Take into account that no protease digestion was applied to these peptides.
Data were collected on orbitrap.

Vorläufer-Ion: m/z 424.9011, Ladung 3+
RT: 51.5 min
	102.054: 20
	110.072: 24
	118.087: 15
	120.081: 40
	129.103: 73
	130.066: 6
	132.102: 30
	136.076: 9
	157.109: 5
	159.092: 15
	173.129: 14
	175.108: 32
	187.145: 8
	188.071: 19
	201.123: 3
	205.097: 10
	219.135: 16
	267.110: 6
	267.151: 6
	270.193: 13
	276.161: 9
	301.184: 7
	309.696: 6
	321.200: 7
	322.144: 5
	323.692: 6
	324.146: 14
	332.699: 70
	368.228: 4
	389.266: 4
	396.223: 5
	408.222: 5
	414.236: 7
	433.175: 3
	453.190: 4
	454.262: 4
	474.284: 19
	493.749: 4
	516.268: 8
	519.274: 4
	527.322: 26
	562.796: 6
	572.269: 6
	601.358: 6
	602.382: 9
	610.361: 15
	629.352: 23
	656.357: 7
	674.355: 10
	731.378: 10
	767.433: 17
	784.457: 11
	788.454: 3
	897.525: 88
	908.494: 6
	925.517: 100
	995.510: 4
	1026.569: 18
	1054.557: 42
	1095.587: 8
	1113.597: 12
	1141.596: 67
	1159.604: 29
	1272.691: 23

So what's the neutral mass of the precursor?
The neutral mass is 1271.681 Da, from (m/z − 1.00728) × 3.

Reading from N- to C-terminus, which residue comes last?
The residue is leucine or isoleucine (L/I).

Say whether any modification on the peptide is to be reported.
Modifications to report: none.

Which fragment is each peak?
imm E	102.054
imm H	110.072
imm F	120.081
y1	132.102
imm W	159.092
y2-H2O	201.123
y2	219.135
b2	270.193
a3	389.266
int. WHE	453.190
b7-H2O^2	454.262
b4	474.284
b8-NH3^2	519.274
b5	602.382
b6	788.454
a7	897.525
b7-NH3	908.494
b7	925.517
a8	1026.569
b8	1054.557
a9	1113.597
b9	1141.596
p	1272.691

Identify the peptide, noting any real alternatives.
RLFGKWHESI
Conf.: near certain

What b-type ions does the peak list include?
b2, b4, b5, b6, b7, b8 and b9.